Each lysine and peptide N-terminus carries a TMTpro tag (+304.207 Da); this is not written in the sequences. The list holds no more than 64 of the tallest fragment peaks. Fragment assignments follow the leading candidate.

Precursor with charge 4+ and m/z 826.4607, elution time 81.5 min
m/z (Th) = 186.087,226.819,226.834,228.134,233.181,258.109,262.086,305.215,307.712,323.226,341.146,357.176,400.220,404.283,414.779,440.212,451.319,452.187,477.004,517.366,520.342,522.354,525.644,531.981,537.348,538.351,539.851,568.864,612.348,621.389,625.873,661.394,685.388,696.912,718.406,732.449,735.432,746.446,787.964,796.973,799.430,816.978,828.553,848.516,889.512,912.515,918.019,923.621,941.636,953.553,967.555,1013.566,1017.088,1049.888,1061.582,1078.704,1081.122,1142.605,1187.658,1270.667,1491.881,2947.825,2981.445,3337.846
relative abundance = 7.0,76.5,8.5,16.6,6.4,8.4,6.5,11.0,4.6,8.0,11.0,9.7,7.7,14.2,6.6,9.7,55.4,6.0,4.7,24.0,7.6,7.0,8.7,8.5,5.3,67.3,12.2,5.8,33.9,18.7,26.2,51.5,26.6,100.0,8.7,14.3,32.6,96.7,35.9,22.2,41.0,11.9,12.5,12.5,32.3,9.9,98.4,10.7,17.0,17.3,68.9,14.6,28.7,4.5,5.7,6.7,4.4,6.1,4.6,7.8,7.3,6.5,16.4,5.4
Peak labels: y1+ +K (451.319), y2+ +S (538.351), y3+ +M(ox) (685.388), y4+ +N (799.430), y4++ (400.220), y5+ +L (912.515), y6+ +T (1013.566), y7+ +E (1142.605), y8+ +Q (1270.667), b1+ +V (404.283), b2+ +L (517.366), b5+ +PIT (828.553), b6+ +I (941.636), b7+ +H (1078.704), b7++ (539.851), b9++ +GD (625.873), b10++ +A (661.394), b11++ +A (696.912), b12+ +V (1491.881), b12++ (746.446), b13++ +T (796.973), b15++ +GQ (889.512), b16++ +G (918.019), b17++ +V (967.555), b18++ +V (1017.088), b19++ +Q (1081.122), y2-H2O+ (520.342), y3-CH4SO+ (621.389), y4-CH4SO+ (735.432), y5-CH4SO+ (848.516), b6-H2O+ (923.621), b13-H2O++ (787.964), b21-NH3++ (1187.658), int(GQ) (186.087), int(VQ) (228.134), int(QE) (258.109), int(NM(ox)) (262.086), int(VQE) (357.176), tag ion (305.215)
Rank 1: VLPITIHGDAAVTGQGVVQETLNM(ox)SK
Confidence: firm
Modified residues: oxidation on M24
Formula: C132[13C]14H246N34[15N]4O45S
Precursor error: -1.9 ppm
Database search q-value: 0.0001
Precursor neutral mass: 3301.814 Da
Order not fixed by the main ion series: P3-T5, G8-D9, G14-Q15

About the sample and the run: Digestion protease: trypsin. MS instrument: Orbitrap Fusion Lumos.